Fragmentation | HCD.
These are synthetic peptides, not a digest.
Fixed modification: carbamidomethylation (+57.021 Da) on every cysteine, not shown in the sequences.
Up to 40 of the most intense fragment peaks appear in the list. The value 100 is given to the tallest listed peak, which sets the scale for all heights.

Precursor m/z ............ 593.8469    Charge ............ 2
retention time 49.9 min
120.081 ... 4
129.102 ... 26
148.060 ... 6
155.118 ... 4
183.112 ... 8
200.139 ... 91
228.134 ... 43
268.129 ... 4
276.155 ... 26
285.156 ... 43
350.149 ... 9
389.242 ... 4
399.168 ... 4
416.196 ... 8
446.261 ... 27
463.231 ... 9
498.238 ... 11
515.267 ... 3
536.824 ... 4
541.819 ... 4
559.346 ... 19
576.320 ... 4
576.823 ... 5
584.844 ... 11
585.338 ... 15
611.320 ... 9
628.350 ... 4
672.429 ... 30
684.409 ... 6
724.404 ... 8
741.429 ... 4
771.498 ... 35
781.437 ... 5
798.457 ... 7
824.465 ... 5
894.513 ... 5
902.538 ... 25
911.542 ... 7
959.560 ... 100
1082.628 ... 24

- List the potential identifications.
    NLGMVLLGLKE [0.99]

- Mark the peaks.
  y1	148.06
y2	276.16
y3	389.24
y4	446.26
y5	559.35
y6	672.43
y7	771.50
y8	902.54
y9	959.56
y10 2+	536.82
b2	228.13
b3	285.16
b4	416.20
b5	515.27
b6	628.35
b7	741.43
b8	798.46
b9	911.54
b3-NH3	268.13
b4-NH3	399.17
b5-NH3	498.24
b6-NH3	611.32
b7-NH3	724.40
b9-NH3	894.51
a2	200.14
precursor-H2O 2+	584.84
precursor-NH3 2+	585.34

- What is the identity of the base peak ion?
  For m/z 959.560, the assignment is y9: the last 9 residues (GMVLLGLKE), charge 1+.